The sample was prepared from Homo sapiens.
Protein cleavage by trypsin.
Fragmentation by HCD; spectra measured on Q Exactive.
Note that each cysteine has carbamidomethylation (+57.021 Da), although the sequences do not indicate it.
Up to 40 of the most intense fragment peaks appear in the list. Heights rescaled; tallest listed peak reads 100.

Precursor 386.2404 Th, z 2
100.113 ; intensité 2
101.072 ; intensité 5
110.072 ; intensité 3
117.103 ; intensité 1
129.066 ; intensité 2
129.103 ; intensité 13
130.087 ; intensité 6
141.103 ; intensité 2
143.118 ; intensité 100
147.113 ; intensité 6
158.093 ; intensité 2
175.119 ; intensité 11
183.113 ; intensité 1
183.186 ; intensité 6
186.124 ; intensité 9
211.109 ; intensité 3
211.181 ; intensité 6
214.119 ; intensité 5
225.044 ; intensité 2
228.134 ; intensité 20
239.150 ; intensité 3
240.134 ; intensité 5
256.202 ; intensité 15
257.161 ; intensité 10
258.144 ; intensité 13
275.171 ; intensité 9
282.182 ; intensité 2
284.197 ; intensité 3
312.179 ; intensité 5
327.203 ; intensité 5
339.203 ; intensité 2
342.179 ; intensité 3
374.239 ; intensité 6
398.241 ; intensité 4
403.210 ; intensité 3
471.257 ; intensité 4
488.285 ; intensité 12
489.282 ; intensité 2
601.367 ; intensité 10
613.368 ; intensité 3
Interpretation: LGLNVQK (prob. 0.99)
Modified residues: none | Error: +1.6 ppm | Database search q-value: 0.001 | Observed mass: 770.466 Da | Residues whose order the peaks leave open: L1-G2
Interpreted peaks:
a2+ 143.12
internal LN 228.13
a3+ 256.20
y2-NH3+ 258.14
y1-H2O+ 129.10
y4+ 488.29
y5+ 601.37
y2-H2O+ 257.16
y2+ 275.17
internal NV-CO 186.12
y1+ 147.11
y1-NH3+ 130.09
y3+ 374.24
immonium Q 101.07
internal LNV 327.20
internal NV 214.12
y4-NH3+ 471.26
b4+ 398.24
b3+ 284.20
internal NVQ 342.18